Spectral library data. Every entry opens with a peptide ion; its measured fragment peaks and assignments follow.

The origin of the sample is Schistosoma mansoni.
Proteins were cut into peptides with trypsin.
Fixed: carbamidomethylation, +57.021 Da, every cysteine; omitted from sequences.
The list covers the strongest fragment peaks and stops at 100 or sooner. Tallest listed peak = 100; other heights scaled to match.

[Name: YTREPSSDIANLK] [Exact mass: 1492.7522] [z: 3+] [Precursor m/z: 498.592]
ProductMz,norm. int.,label
110.071,12,
119.049,9,
120.081,23,
127.039,4,
129.102,23,y1-H2O
130.086,10,y1-NH3
136.076,100,immonium Y
147.113,20,y1
159.077,3,
159.113,4,
173.128,4,
175.119,12,
181.061,2,
183.150,4,
185.092,6,internal PS
189.087,2,
192.102,11,
195.087,2,
198.930,5,
199.071,9,
200.139,4,
201.123,8,internal DI-CO
203.066,4,internal SD
203.103,2,
212.103,2,
217.082,8,
229.118,5,internal DI
234.144,3,
237.123,8,a2
241.129,3,
258.156,4,internal TR
260.197,15,y2
263.146,7,
265.119,2,b2
274.188,4,
279.133,5,
288.204,2,
299.172,9,internal IAN
316.150,2,internal SDI
347.228,3,
357.213,7,y3-NH3
371.167,13,
374.240,13,y3
387.198,4,internal TRE
414.198,2,internal DIAN
421.219,9,b3
428.251,4,y4-NH3
437.250,14,
444.293,2,
445.276,45,y4
450.220,2,
471.268,2,
484.252,5,internal TREP
501.278,3,
522.266,13,a4
529.477,2,
533.236,4,b4-NH3
550.262,32,b4
550.333,19,
553.273,4,
558.361,23,y5
559.248,8,
563.301,2,
571.282,2,
595.346,3,
616.338,2,
640.303,2,
643.361,2,
654.284,2,
660.357,16,
666.359,4,
672.293,2,
673.388,14,y6
679.378,6,
704.379,4,
706.313,2,
716.335,10,b6-H2O
719.355,2,
723.340,3,
733.051,2,
734.345,7,b6
737.404,3,
753.396,11,
755.331,5,
760.420,20,y7
766.409,17,
773.342,14,
793.383,3,
827.945,3,
838.430,6,
847.453,3,y8
856.411,2,
864.420,3,
886.427,2,
918.394,6,b8-H2O
936.405,40,b8
957.465,2,
970.470,2,
1071.503,10,
1471.226,2,
ID confidence: 0.99

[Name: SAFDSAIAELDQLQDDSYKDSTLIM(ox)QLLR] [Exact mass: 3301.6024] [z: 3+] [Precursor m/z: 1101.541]
ProductMz,norm. int.,label
229.118,8,
242.149,9,
244.093,19,
256.092,19,internal DSA-H2O
261.124,8,
263.102,35,
272.161,9,internal SAI
274.103,12,internal DSA
288.202,14,y2
299.135,12,
306.144,8,b3
314.171,14,internal IAE
325.186,9,
332.122,17,internal FDS-H2O
334.141,10,internal AFD
340.149,9,
343.124,11,
350.133,15,internal FDS
357.177,31,internal LDQ
396.147,10,
401.287,8,y3
403.162,35,b4-H2O
414.161,22,
421.172,24,b4
429.192,12,
447.187,9,
468.208,14,
472.182,17,
474.194,11,
490.191,8,b5-H2O
508.203,7,b5
529.344,29,y4
543.217,21,
557.259,20,
561.228,47,b6-H2O
579.238,37,b6
581.289,5,
612.383,46,y5-CH4SO
670.344,7,
676.385,22,y5
725.465,16,y6-CH4SO
789.462,13,y6
838.553,18,y7-CH4SO
939.594,13,y8-CH4SO
1003.589,13,y8
1026.630,68,y9-CH4SO
1074.619,6,
1090.633,21,y9
1092.038,7,y18^2
1118.579,7,
1141.653,53,y10-CH4SO
1205.651,26,y10
1206.093,7,y20^2
1206.642,37,
1269.761,21,
1270.729,16,
1306.129,16,y22^2
1306.653,28,
1311.626,9,
1330.670,7,
1331.192,11,
1333.741,15,y11
1334.734,30,
1423.702,9,
1425.681,6,
1432.795,15,
1433.817,18,
1496.792,15,y12
1519.845,43,y13-CH4SO
1521.821,12,
1583.850,12,y13
1584.842,14,y13+i
1634.856,27,
1636.855,11,
1698.866,12,y14
1699.845,10,
1749.913,17,
1750.895,28,
1813.884,12,y15
1814.907,22,
1859.952,10,
1876.935,16,
1877.902,18,
1878.950,7,
1923.923,9,y16-H2O
1924.901,6,
1924.932,12,y16-NH3
1940.942,10,
1990.987,8,
1991.033,23,y17-CH4SO
2102.071,40,
2165.069,36,y18-H2O
2183.088,21,y18
2234.117,29,y19-CH4SO
2298.121,26,y19
2347.201,35,y20-CH4SO
2476.238,19,y21-CH4SO
2540.242,26,y21
2547.291,100,y22-CH4SO
2725.363,16,
ID confidence: 0.99

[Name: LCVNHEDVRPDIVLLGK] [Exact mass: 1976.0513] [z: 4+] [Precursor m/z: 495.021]
ProductMz,norm. int.,label
136.074,20,
141.102,9,
147.113,53,y1
157.098,9,
157.134,11,
169.097,8,
171.113,3,
173.129,17,
175.108,8,
175.119,8,
185.165,3,
186.124,30,y2-H2O
187.108,10,y2-NH3
198.344,12,
199.181,7,
201.123,12,
204.134,100,y2
207.113,4,
213.087,5,
215.085,11,
221.129,6,
227.176,4,
232.112,56,
235.083,7,
237.124,7,
239.151,5,
246.127,9,a2
252.109,10,
257.096,10,
260.107,11,
260.197,13,
267.109,6,
274.122,18,b2
317.219,38,y3
326.171,3,internal PDI
351.178,5,internal VNH
374.150,4,internal CVN
380.193,6,
382.136,11,internal HED
398.883,5,
398.916,5,
417.162,3,
430.303,21,y4
452.225,4,
466.188,6,
468.256,23,internal DVRP
479.153,5,
483.216,6,
493.279,7,
511.208,4,internal CVNH
530.247,3,
578.222,7,
581.342,11,
588.295,4,
595.247,11,
612.265,7,
642.454,6,y6
657.408,4,
668.310,8,b11^2
676.353,26,
680.411,23,
696.368,4,
712.330,3,
717.844,8,
738.253,12,
740.306,8,
755.278,49,
765.497,5,
772.437,3,
774.387,3,b13^2
781.384,7,
789.439,24,
793.494,36,
795.437,5,
825.407,4,
854.537,17,y8
861.392,5,
876.469,25,
886.475,3,
906.574,19,
908.514,3,
924.478,12,
962.453,3,
963.596,8,
1033.541,5,
1037.563,15,
1061.537,13,
1063.504,3,
1109.705,13,y10
1120.582,4,
1150.643,5,
1174.623,4,
1175.584,15,
1207.676,3,
1260.683,3,
1288.666,6,
1401.750,5,
1434.668,5,
1595.440,5,
1595.642,16,
ID confidence: 0.98

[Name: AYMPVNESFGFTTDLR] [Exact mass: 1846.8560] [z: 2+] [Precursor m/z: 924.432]
ProductMz,norm. int.,label
129.102,6,
136.076,17,immonium Y
138.055,5,
156.077,1,
158.092,1,y1-NH3
169.133,33,internal PV-CO
175.119,11,y1
186.124,1,
197.129,15,internal PV
201.106,1,internal MP-CO
204.086,1,
207.113,41,a2
214.118,4,
216.098,1,internal NE-CO
226.083,2,internal NE-H2O
229.100,2,internal MP
235.108,40,b2
244.093,5,internal NE
253.130,2,
271.177,3,y2-NH3
285.155,2,
288.203,66,y2
293.132,1,
311.171,15,internal PVN
312.154,1,
313.114,2,internal NES-H2O
321.127,3,
328.169,5,internal MPV
331.125,3,internal NES
332.161,1,
399.267,1,
399.294,1,
399.329,2,
403.231,4,y3
412.219,2,
440.214,12,internal PVNE
463.200,1,b4
504.209,1,
504.278,5,y4
509.236,1,
527.247,3,internal PVNES
571.253,1,
605.324,12,y5
648.382,1,
659.284,1,b6-NH3
741.865,2,y13^2
752.392,6,y6
809.415,42,y7
818.402,1,
956.485,36,y8
1004.471,2,
1025.505,1,y9-H2O
1043.514,67,y9
1151.527,1,
1154.540,5,y10-H2O
1172.558,35,y10
1268.579,2,y11-H2O
1269.577,7,y11-NH3
1286.602,78,y11
1297.568,2,
1385.671,20,y12
1396.636,4,
1465.700,4,y13-NH3
1482.721,100,y13
1566.716,2,
1597.283,6,
1613.745,5,
1721.862,2,
ID confidence: 0.99

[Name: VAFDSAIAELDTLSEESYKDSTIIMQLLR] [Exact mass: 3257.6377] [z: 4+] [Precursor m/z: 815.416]
ProductMz,norm. int.,label
235.217,4,
235.319,4,
256.091,5,
260.105,5,internal MQ
287.562,4,
288.203,8,y2
303.505,5,
311.171,7,
312.156,8,
355.997,4,
373.072,4,
392.346,9,
392.376,16,
401.287,17,y3
403.160,4,
418.529,4,
433.207,7,b4
458.226,5,
465.120,5,
492.209,6,
529.346,43,y4
530.282,6,
591.281,11,b6
605.294,11,
625.317,5,
645.583,6,
660.387,100,y5
676.337,6,
686.346,7,b7-H2O
687.469,6,
704.358,5,b7
773.471,96,y6
862.043,6,
886.557,25,y7
904.446,7,b9
987.596,6,y8
1074.625,18,y9
1189.658,52,y10
1217.580,7,
1317.757,9,y11
1569.354,69,
1569.616,25,
1822.135,8,
2581.128,10,
2786.853,10,
3262.544,10,
ID confidence: 0.99

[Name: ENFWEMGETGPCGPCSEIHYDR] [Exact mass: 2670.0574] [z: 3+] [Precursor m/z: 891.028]
ProductMz,norm. int.,label
187.070,7,internal GE
195.077,4,
199.071,6,
209.056,5,
223.156,5,
226.082,30,b2-H2O
230.096,4,internal PC-CO
244.093,61,b2
258.091,6,internal PC
266.060,3,
266.895,3,
270.109,7,
288.328,4,
290.146,17,y2
299.103,4,
299.215,3,
303.526,7,
306.162,4,internal FW-CO
315.113,6,internal GPC
316.130,12,internal WE
318.111,5,internal EMG
334.156,21,internal FW
345.156,12,
370.057,4,
372.135,5,internal GPCG
373.152,14,b3-H2O
391.162,23,b3
392.891,7,
392.921,6,
416.180,7,
439.685,4,
447.167,4,internal WEM
453.209,41,y3
453.578,4,
463.198,5,internal FWE
514.209,5,
531.235,12,
559.232,14,b4-H2O
590.268,74,y4
628.445,4,
659.244,4,
667.439,4,
703.354,20,y5
706.804,5,
713.334,6,
759.096,5,
788.828,5,
832.395,10,y6
846.437,4,
848.373,9,
919.428,26,y7
1079.454,7,y8
1133.679,6,
1158.499,5,y9-H2O
1176.510,64,y9
1233.535,100,y10
1266.639,6,
1393.564,15,y11
1429.862,7,
1471.252,8,
1490.605,42,y12
1547.626,22,y13
1548.638,25,y13+i
1571.641,62,
1648.670,7,
2267.876,9,
2393.178,9,
ID confidence: 0.99